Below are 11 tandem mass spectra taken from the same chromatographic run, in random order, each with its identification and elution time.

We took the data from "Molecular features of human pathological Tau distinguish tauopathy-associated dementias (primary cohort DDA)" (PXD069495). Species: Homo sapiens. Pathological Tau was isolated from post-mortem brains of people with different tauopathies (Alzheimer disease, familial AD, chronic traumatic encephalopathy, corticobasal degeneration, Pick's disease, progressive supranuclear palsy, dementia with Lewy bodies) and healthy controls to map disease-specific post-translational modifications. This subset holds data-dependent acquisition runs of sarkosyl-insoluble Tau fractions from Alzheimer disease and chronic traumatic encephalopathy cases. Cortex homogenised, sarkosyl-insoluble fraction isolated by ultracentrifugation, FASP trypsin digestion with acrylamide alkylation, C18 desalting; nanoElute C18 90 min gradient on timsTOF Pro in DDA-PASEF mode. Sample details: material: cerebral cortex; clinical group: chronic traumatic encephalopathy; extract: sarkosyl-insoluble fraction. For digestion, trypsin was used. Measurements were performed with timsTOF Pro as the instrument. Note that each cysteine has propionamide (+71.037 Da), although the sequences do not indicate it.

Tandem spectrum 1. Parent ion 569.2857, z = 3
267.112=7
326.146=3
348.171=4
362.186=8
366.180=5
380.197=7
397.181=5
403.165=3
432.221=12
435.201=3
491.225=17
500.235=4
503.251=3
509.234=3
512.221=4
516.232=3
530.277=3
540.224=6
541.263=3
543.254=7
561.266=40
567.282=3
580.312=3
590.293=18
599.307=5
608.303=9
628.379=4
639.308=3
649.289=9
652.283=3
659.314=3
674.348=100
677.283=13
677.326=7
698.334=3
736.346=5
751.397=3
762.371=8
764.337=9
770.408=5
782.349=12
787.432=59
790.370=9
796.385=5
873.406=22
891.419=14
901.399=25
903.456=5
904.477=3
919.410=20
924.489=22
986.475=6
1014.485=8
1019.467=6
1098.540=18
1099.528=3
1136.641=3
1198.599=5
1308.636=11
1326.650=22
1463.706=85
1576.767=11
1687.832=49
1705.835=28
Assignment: ELHEVCHLLEQER (confidence 99%)
Fragment matches:
267.11,int HE
362.19,b3-H2O
366.18,int HEV
380.20,b3
403.17,int EVC
432.22,y3
491.23,b4-H2O
500.24,int LEQE
509.23,b4
540.22,int HEVC
541.26,y8-NH3++
543.25,y4-H2O
561.27,y4
580.31,a5
590.29,b5-H2O
599.31,y9++
608.30,b5
674.35,y5
764.34,b6-H2O
770.41,y6-NH3
782.35,b6
787.43,y6
891.42,a7
901.40,b7-H2O
919.41,b7
924.49,y7
1014.49,b8-H2O
1098.54,y8
1308.64,y10-H2O
1326.65,y10
1463.71,y11
1705.84,parent
tR = 40.5 min

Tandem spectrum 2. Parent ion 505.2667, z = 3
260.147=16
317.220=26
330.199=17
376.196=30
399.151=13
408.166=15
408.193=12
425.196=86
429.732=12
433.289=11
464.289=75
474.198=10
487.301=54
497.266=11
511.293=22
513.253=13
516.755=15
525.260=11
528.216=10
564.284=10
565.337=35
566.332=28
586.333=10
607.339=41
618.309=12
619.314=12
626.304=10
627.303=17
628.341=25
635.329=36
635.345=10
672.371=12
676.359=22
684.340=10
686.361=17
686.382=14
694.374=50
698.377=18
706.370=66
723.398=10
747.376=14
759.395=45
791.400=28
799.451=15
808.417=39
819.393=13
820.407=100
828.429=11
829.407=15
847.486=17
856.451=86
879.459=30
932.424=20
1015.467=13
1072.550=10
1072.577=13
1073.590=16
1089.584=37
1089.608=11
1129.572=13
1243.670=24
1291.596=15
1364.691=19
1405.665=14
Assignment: CLHPLANETFVAK (confidence 99%)
Fragment matches:
260.15,a2
317.22,y3
425.20,b3
464.29,y4
516.76,b9-H2O++
565.34,y5
607.34,a5
635.33,b5
676.36,y6-H2O
684.34,b12++
694.37,y6
706.37,b6
791.40,y7-NH3
808.42,y7
820.41,b7
879.46,y8
932.42,b8-NH3
1072.58,y10-NH3
1073.59,y10-NH3 isotope
1089.58,y10
tR = 40.9 min

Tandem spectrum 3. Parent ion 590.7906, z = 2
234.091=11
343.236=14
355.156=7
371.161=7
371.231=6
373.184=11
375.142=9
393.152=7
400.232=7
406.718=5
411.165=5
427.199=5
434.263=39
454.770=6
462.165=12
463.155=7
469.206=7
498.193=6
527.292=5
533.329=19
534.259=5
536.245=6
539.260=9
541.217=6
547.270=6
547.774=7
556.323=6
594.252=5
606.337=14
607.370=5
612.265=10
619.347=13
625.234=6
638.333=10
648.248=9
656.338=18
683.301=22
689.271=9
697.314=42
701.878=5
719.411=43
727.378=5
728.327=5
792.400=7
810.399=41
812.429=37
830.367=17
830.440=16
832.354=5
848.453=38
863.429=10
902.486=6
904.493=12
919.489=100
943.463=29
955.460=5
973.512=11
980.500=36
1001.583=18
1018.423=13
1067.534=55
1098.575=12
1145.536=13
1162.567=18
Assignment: SCAEWVSLSK (confidence 99%)
Fragment matches:
234.09,a2
373.18,int WVS
434.26,y4
462.17,b4
533.33,y5
547.27,y9++
547.77,y9++ isotope
648.25,b5
719.41,y6
830.44,y7-H2O
848.45,y7
919.49,y8
tR = 43.9 min

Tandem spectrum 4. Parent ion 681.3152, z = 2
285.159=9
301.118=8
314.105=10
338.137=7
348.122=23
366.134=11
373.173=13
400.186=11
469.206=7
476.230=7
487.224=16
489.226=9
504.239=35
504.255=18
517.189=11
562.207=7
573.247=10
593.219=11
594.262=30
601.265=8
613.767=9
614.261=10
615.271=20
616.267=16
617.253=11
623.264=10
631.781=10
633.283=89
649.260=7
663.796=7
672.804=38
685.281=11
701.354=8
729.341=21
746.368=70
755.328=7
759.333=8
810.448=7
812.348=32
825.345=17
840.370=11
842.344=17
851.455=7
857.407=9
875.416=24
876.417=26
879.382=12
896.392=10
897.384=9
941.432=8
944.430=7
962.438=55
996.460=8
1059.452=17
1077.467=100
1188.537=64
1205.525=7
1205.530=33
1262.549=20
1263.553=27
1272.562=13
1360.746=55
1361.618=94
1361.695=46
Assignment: VGQDSELENQDK (confidence 99%)
Fragment matches:
285.16,b3
373.17,y3-NH3
400.19,b4
469.21,b5-H2O
487.22,b5
504.24,y4
594.26,y10-H2O++
615.27,y5-H2O
616.27,b6
623.26,y11-NH3++
631.78,y11++
633.28,y5
672.80,parent-NH3++
729.34,b7
746.37,y6
840.37,b8-H2O
857.41,y7-H2O
875.42,y7
876.42,y7 isotope
944.43,y8-H2O
962.44,y8
1059.45,y9-H2O
1077.47,y9
1205.53,y10
1262.55,y11
1263.55,y11 isotope
1361.62,parent
tR = 15.2 min

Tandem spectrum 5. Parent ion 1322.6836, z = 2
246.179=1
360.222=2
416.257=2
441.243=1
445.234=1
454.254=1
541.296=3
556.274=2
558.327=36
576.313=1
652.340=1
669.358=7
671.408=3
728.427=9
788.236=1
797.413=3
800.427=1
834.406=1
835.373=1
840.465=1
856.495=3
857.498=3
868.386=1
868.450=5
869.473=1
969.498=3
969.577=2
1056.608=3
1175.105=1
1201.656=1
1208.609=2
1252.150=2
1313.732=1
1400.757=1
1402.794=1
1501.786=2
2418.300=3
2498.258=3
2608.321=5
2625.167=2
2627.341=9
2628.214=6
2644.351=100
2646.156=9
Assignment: DIAQQLQATCTSLGSSIQGLPTNVK (confidence 99%)
Fragment matches:
246.18,y2
360.22,y3
441.24,int IAQQ
541.30,y5-NH3
556.27,b5
558.33,y5
652.34,b6-NH3
669.36,b6
671.41,y6
728.43,y7
797.41,b7
856.50,y8
857.50,y8 isotope
868.45,b8
969.50,b9
969.58,y9
1056.61,y10
1208.61,y23++
1313.73,y13
1400.76,y14
2498.26,b24
2644.35,parent
tR = 90.1 min

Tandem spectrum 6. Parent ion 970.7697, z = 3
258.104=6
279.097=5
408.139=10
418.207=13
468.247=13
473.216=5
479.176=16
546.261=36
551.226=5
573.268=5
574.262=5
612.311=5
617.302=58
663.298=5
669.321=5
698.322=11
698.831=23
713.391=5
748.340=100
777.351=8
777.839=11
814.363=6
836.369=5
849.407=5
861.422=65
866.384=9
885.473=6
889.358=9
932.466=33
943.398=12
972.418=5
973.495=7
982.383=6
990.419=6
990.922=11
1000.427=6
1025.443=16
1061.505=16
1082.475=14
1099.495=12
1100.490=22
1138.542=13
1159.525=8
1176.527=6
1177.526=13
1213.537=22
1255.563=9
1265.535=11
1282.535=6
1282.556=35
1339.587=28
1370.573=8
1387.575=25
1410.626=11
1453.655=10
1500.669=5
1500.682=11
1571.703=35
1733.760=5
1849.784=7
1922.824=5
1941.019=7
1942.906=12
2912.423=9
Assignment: QEPLGSDSEGVNCLAYDEAIMAQQDR (confidence 99%)
Fragment matches:
258.10,b2
279.10,int YD
408.14,int YDE
418.21,y3
468.25,b4
473.22,int NCLA
479.18,int AYDE
546.26,y4
612.31,b6
617.30,y5
748.34,y6
814.36,b8
861.42,y7
932.47,y8
943.40,b9
1000.43,b10
1061.51,y9
1082.48,b11-NH3
1099.50,b11
1159.53,y10-NH3
1176.53,y10
1213.54,b12
1339.59,y11
1370.57,b13-NH3
1387.58,b13
1410.63,y12
1500.67,b14
1571.70,b15
1849.78,b17
tR = 76.2 min

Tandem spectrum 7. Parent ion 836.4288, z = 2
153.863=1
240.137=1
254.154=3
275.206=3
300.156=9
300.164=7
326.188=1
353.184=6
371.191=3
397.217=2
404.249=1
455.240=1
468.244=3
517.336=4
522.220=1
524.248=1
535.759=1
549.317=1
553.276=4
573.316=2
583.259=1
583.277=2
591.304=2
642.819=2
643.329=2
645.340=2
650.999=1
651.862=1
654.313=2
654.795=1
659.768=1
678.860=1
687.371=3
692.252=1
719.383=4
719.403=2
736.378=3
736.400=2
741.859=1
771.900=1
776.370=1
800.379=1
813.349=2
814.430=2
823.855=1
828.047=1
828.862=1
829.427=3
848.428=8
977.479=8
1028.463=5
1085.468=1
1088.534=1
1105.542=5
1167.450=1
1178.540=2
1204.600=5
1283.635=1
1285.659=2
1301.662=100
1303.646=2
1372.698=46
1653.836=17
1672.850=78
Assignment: EAVAPVQEESDLEKK (confidence 99%)
Fragment matches:
275.21,y2
300.16,b3
353.18,b4-H2O
371.19,b4
404.25,y3
468.24,b5
517.34,y4
553.28,y9++
642.82,y11-NH3++
719.40,y6
736.38,y13++
771.90,y14++
848.43,y7
977.48,y8
1105.54,y9
1204.60,y10
1283.64,y11-H2O
1301.66,y11
1372.70,y12
tR = 31.3 min

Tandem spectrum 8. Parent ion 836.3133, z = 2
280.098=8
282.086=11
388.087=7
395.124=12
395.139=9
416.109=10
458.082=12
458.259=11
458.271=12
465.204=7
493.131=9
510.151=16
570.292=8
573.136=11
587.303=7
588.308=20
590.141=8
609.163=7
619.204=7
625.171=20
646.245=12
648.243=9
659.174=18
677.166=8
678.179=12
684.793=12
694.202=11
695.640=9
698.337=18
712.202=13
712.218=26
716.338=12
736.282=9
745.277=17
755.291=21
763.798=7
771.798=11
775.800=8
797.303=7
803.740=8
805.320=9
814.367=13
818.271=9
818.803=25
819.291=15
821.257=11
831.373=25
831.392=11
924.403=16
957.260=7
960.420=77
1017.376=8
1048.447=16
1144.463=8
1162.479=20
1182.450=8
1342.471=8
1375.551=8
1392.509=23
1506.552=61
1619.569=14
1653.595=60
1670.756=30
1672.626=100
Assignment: ESLKEEDESDDDNM(ox) (confidence 99%)
Fragment matches:
280.10,y2
395.12,y3
458.26,b4
493.13,y4-NH3
510.15,y4
587.30,b5
625.17,y5
694.20,y6-H2O
698.34,b6-H2O
712.20,y6
716.34,b6
745.28,b13-NH3++
771.80,y13++
831.37,b7
960.42,b8
1144.46,b10-H2O
1162.48,b10
1342.47,y11
1392.51,b12
1506.55,b13
tR = 16.0 min

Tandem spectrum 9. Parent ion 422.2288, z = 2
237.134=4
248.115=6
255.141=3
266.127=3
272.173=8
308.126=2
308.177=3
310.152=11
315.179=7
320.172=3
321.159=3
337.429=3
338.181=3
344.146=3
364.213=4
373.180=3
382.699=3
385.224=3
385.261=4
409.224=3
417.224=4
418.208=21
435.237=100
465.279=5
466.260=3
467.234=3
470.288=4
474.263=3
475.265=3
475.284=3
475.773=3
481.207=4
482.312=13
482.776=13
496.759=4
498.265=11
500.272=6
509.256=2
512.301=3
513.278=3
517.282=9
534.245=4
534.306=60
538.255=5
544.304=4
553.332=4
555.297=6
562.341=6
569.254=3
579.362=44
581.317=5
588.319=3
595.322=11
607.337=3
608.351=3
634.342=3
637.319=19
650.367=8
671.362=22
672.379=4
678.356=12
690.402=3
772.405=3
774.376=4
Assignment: ATHVPYR (confidence 99%)
Fragment matches:
237.13,int HV
310.15,b3
320.17,y2-H2O
321.16,y2-NH3
338.18,y2
409.22,b4
417.22,y3-H2O
418.21,y3-NH3
435.24,y3
517.28,y4-NH3
534.31,y4
671.36,y5
772.41,y6
tR = 1.3 min

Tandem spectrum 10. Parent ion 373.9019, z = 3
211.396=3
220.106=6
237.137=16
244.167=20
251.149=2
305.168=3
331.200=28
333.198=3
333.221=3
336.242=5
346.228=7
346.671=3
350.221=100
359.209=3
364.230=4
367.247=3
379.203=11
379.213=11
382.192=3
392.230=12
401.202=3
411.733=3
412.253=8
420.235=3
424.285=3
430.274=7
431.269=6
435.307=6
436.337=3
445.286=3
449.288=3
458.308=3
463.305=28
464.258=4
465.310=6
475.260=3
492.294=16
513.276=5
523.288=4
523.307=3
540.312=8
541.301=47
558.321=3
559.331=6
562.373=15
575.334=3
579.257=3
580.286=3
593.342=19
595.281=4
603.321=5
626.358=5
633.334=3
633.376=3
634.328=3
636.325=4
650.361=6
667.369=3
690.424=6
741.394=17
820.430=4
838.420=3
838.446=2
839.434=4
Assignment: VHLIVQVSPK (confidence 99%)
Fragment matches:
237.14,b2
244.17,y2
331.20,y3
350.22,b3
412.25,y4-H2O
430.27,y4
463.31,b4
540.31,y5-H2O
541.30,y5-NH3
558.32,y5
562.37,b5
690.42,b6
tR = 37.7 min

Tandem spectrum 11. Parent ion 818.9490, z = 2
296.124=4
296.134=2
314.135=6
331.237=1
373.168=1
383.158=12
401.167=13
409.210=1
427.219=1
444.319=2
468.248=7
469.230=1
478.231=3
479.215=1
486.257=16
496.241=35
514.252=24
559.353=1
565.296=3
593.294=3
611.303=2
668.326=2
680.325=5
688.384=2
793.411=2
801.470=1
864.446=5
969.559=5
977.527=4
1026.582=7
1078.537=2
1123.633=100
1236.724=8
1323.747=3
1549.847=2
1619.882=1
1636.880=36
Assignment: SPESLPGPALEDIAIK (confidence 99%)
Fragment matches:
296.12,b3-H2O
314.14,b3
331.24,y3
383.16,b4-H2O
401.17,b4
427.22,int PESL
444.32,y4
486.26,a5
496.24,b5-H2O
514.25,b5
559.35,y5
565.30,int PGPALE
593.29,b6-H2O
611.30,b6
668.33,b7
688.38,y6
801.47,y7
969.56,y9
1026.58,y10
1078.54,b11
1123.63,y11
1236.72,y12
1323.75,y13
1549.85,y15
1636.88,parent
tR = 73.8 min